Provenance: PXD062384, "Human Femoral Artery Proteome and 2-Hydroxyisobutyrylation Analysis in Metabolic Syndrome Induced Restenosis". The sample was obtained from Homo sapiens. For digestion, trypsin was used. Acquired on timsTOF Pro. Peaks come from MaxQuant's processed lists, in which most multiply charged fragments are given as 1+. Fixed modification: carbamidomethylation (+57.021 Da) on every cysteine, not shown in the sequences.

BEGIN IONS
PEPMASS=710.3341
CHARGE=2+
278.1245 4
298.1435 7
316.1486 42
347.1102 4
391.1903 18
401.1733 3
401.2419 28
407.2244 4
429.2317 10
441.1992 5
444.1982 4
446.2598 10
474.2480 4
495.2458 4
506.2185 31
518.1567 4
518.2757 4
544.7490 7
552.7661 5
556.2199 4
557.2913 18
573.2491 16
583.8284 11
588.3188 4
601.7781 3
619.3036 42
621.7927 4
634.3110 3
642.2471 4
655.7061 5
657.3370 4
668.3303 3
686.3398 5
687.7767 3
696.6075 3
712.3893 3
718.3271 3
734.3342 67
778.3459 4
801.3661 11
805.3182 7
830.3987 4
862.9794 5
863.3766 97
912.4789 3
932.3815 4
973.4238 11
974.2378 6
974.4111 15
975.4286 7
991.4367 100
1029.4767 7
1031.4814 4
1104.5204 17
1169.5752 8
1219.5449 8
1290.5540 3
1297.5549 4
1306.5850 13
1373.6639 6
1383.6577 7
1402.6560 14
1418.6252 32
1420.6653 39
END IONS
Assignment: ISDLQEDLDSER - 0.99
Elemental formula: C57H94N16O26 | Explained intensity: 66% | Bonds covered: 9 of 11 | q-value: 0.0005 | Source protein: Myosin-11 (MYH11, P35749) | Protein positions: 1120-1131 | Taxon: Homo sapiens | Measured neutral mass: 1418.654 Da | Termini: one end was not made by the enzyme | Order taken from the database: S10-R12
Fragment ions:
mz,ion
298.1435,b(3)-H2O
316.1486,b(3)
391.1903,y(3)
401.2419,a(4)
429.2317,b(4)
506.2185,y(4)
552.7661,y(9)^2
557.2913,b(5)
619.3036,y(5)
668.3303,b(6)-H2O
686.3398,b(6)
734.3342,y(6)
801.3661,b(7)
863.3766,y(7)
973.4238,y(8)-H2O
974.4111,y(8)-NH3
991.4367,y(8)
1029.4767,b(9)
1104.5204,y(9)
1219.5449,y(10)
1306.5850,y(11)